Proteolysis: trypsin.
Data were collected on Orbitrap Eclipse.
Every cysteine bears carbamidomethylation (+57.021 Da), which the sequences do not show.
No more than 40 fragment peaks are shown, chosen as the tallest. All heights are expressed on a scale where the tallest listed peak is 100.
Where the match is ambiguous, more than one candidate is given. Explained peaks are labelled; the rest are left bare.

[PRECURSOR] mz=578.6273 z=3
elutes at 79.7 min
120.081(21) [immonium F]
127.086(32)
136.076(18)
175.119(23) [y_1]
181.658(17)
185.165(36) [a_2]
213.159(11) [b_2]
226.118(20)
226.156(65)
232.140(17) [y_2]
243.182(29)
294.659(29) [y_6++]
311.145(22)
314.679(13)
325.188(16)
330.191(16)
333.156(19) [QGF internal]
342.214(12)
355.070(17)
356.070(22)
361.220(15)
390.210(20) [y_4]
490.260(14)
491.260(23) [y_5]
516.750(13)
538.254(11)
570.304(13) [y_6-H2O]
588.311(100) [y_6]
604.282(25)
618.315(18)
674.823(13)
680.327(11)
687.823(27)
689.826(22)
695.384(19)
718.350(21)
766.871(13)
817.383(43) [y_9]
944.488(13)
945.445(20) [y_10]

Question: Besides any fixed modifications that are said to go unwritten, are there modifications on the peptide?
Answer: No, none to report.

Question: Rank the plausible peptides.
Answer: VIQGFMIQGGDPTGTGR (0.99)

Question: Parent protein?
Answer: Peptidyl-prolyl cis-trans isomerase A (ppiA, P9WHW3), residues 74 to 90.

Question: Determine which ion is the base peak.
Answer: m/z 588.311 is identified as y_6, representing the last 6 residues (PTGTGR), charge 1+.

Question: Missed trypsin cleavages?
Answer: The peptide contains none.

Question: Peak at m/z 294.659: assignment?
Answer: It is y_6++ at m/z 294.659: the last 6 residues (PTGTGR), charge 2+.